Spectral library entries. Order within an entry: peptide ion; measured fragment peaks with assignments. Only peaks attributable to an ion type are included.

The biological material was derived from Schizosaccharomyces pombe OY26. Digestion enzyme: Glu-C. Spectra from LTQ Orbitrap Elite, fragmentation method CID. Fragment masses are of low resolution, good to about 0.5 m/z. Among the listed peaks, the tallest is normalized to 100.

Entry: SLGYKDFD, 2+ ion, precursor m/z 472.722
• 173.07	32 [a2]
• 201.09	18 [b2]
• 524.28	6 [y4]
• 525.43	3 [y4 M+1]
• 687.36	5 [y5]
• 726.40	3 [y6-H2O]
• 744.38	100 [y6]
• 745.35	25 [y6 M+1]
• 811.45	7 [b7]
• 812.62	1 [b7 M+1]
Estimated confidence: 99%